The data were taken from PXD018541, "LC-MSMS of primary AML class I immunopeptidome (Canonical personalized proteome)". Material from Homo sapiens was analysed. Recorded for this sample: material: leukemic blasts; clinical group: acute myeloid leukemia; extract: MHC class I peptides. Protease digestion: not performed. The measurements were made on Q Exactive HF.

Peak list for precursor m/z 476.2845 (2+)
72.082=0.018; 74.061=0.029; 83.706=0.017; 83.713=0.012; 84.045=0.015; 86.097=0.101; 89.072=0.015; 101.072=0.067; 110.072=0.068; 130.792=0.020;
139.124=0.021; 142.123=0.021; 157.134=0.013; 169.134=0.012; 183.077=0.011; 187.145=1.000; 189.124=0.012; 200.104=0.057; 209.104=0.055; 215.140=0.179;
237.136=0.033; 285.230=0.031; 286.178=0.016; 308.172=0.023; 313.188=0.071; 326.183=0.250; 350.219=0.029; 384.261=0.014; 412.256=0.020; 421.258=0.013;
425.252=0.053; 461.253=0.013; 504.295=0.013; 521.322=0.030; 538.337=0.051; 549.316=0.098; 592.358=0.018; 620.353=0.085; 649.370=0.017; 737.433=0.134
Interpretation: TIAQLVHAV
Chance of being right: 99%
Modifications: none | Molecular formula: C43H74N12O12 | Monoisotopic mass: 950.5549 Da | Bond coverage: 6 of 8 | From protein: Ribosomal RNA processing protein 1 homolog B (RRP1B, Q14684) | Location: 77-85 | Neutral mass: 950.554 Da | Order not shown by the fragments: T1-I2, A8-V9
Peak assignments: 72.08 (imm(V)), 74.06 (a(1)), 84.05 (imm(Q-17)), 86.10 (imm(L/I)), 101.07 (imm(Q)), 110.07 (imm(H)), 187.15 (a(2)), 189.12 (y(2)), 200.10 (internal-AQ), 209.10 (internal-HA), 215.14 (b(2)), 237.14 (internal-VH), 286.18 (b(3)), 308.17 (y(3)-18), 313.19 (internal-IAQ), 326.18 (y(3)), 350.22 (internal-LVH), 412.26 (internal-AQLV), 421.26 (internal-LVHA), 425.25 (y(4)), 538.34 (y(5)), 649.37 (y(6)-17), 737.43 (y(7))